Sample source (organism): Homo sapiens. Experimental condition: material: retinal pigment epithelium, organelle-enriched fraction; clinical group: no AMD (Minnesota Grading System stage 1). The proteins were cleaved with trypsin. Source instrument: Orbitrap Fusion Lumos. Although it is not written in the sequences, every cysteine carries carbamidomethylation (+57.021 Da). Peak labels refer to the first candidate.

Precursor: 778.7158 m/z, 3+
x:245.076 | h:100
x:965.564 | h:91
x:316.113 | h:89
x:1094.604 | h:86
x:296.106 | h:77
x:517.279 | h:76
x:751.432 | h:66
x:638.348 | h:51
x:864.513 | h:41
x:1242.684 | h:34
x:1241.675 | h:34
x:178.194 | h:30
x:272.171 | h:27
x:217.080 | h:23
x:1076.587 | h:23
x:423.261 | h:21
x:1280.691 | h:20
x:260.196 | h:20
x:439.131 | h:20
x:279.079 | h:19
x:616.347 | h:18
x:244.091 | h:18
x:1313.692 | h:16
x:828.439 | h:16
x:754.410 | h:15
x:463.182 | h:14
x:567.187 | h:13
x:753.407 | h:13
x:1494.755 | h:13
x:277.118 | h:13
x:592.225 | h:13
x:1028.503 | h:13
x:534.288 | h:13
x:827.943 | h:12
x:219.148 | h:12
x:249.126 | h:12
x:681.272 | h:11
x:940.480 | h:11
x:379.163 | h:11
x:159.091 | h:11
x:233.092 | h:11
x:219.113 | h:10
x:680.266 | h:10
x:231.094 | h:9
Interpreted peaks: 260.196 y2 +LK; 517.279 y4 +PC; 616.347 y5 +V; 753.407 y6 +H; 1094.604 y9 +DLL; 1280.691 y10 +W; 754.410 y12++ +VQ; 827.943 y13++ +F; 439.131 b3 +CYD; 567.187 b4 +Q; 680.266 b5 +L; 1076.587 y9-H2O; 296.106 a2; 159.091 immonium W; 828.439 y13++ iso1
Candidate peptides:
  CYDQLFVQWDLLHVPCLK [0.99]
Modified residues: only the fixed ones; Monoisotopic mass: 2333.1337 Da; Precursor mass error: -3.5 ppm; Explained intensity: 34%; Cleavages seen: 10 of 17; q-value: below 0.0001; Order not fixed by the main ion series: C1-D3, V7-Q8, D10-L12, P15-C16, L17-K18
Further peaks fit a co-eluting peptide: DEAFETILSQYIK/2 at m/z 778.89, with 245.076 b2; 316.113 b3; 423.261 y3; 463.182 b4; 592.225 b5; 638.348 y5; 751.432 y6; 965.564 y8; 1241.675 y10